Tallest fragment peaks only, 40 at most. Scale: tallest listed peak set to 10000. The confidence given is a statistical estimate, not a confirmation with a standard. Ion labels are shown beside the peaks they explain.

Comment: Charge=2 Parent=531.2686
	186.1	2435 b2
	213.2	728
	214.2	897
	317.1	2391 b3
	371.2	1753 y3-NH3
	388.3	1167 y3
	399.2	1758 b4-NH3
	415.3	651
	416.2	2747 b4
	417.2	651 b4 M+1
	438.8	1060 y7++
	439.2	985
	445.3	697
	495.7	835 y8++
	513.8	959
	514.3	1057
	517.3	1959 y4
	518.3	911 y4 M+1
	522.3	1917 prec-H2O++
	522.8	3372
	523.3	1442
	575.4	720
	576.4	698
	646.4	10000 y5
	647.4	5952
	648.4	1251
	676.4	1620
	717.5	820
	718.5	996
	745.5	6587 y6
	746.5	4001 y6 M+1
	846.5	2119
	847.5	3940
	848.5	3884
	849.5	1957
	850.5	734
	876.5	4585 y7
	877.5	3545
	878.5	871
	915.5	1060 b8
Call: ANMVEEQLK, 0.99
Modifications: none | Calculated mass: 1060.5223 Da | Intensity explained: 53% | Bonds covered: 7 of 8 | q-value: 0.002 | Species: Bifidobacterium longum

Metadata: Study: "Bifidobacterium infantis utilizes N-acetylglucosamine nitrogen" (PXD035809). Organisms in this study: Bifidobacterium longum subsp. infantis and Bifidobacterium longum subsp. infantis ATCC 15697 = JCM 1222 = DSM 20088. Experimental condition: strain: ATCC 15697 (UMA 272); material: cells; medium: modified MRS with L-cysteine 0.03% and N-acetylglucosamine 2%; treatment: 15N-labeled N-acetylglucosamine; time: mid-exponential phase. The protein sample was treated with trypsin for digestion. What were the spectra measured on? Orbitrap Fusion. MS2 resolution: low (0.5 m/z tolerance).